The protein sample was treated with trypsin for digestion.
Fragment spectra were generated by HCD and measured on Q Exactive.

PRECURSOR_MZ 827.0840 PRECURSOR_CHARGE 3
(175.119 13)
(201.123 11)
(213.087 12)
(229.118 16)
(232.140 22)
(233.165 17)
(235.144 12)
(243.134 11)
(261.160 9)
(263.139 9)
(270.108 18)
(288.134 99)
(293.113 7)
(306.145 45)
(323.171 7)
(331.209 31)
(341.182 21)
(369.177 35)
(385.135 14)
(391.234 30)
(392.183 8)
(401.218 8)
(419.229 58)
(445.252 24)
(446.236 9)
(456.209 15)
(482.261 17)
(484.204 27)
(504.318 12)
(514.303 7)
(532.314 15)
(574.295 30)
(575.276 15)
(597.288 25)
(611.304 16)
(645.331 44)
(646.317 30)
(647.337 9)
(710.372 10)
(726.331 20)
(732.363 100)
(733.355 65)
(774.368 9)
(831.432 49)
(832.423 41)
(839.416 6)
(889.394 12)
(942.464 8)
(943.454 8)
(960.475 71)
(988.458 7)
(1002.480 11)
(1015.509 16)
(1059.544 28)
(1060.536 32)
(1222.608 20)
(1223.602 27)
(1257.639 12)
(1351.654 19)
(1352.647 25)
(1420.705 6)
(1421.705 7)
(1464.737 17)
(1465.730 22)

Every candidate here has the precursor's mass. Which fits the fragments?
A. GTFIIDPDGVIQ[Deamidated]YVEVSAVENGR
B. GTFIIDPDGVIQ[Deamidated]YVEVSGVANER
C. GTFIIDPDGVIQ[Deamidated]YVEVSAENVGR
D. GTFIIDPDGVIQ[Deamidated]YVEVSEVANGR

Select C (GTFIIDPDGVIQ[Deamidated]YVEVSAENVGR). The matched b and y ions number 19 for A, 17 for B, 21 for C and 18 for D.

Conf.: 99%
Peak assignments: y_7 (732.363) | b_3-H2O (288.134) | y_9 (960.475) | b_4 (419.229) | y_8 (831.432) | b_3 (306.145) | y_6 (645.331) | internal-PDGV (369.177) | y_3 (331.209) | y_5 (574.295) | a_4 (391.234) | y_10 (1059.544) | y_11 M+1 (1223.602) | y_12 M+1 (1352.647) | y_4 (445.252) | y_2 (232.140) | y_13 M+1 (1465.730) | y_11 (1222.608) | y_12 (1351.654) | internal-PDG (270.108) | y_13 (1464.737) | internal-PDGVI (482.261) | internal-FI-CO (233.165) | internal-ID (229.118) | internal-PDGVIQ[Deamidated] (611.304) | b_10 (1015.509) | b_5 (532.314) | internal-DPDG (385.135) | y_1 (175.119) | internal-YV-CO (235.144) | a_5 (504.318) | b_12 (1257.639) | internal-DP (213.087) | internal-ID-CO (201.123) | internal-IQ[Deamidated] (243.134) | b_6 (647.337) | internal-FI (261.160) | internal-YV (263.139) | y_9-H2O (942.464) | y_9-NH3 (943.454) | internal-Q[Deamidated]YV (392.183) | b_4-H2O (401.218) | b_5-H2O (514.303) | y_6++ (323.171) | b_13 M+1 (1421.705) | internal-Q[Deamidated]Y (293.113) | b_13 (1420.705)